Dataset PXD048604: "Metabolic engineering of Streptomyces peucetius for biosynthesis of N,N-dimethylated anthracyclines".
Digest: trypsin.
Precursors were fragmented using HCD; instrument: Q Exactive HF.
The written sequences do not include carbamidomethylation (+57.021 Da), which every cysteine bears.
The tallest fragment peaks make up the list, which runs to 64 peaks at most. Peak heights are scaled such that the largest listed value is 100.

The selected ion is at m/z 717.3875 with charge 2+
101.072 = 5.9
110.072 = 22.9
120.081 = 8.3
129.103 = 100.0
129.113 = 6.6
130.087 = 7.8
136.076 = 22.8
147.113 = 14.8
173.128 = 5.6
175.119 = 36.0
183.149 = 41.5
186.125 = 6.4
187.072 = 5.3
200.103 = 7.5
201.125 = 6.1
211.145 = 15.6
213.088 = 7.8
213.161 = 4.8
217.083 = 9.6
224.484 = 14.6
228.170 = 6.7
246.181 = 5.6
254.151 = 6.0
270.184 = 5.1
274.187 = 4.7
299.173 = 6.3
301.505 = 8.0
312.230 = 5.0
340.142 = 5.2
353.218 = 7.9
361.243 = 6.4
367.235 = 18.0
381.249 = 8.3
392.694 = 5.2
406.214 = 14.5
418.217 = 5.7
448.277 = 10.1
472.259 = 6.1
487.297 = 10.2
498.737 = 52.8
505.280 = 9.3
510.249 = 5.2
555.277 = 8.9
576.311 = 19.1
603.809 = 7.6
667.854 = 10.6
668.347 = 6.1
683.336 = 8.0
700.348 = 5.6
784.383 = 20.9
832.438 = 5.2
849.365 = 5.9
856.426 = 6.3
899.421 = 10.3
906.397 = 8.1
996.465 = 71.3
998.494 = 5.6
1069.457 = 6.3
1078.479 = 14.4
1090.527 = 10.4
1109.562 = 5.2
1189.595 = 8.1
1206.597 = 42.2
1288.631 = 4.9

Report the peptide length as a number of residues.
It has 13 residues.

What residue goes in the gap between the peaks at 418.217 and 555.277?
Taking the difference yields 137.060, in agreement with histidine (H), residue mass 137.059.

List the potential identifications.
VKPLPDTGAHGWR (almost certain, 99%)

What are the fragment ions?
- 996.47: y9
- 498.74: y9^2
- 1206.60: y11
- 175.12: y1
- 110.07: immonium H
- 784.38: y7
- 211.15: b2-NH3
- 667.85: y12^2
- 899.42: y8
- 555.28: y4
- 1189.60: y11-NH3
- 683.34: y6
- 603.81: y11^2
- 228.17: b2
- 129.11: immonium R
- 418.22: y3
- 392.69: y7^2
- 1109.56: y10

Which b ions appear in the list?
b2.

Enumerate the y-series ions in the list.
y1, y3, y4, y6, y7, y8, y9, y10, y11 and y12.

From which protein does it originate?
Probable M18 family aminopeptidase 2 (apeB, A0ABY6IBN5), residues 95 to 107.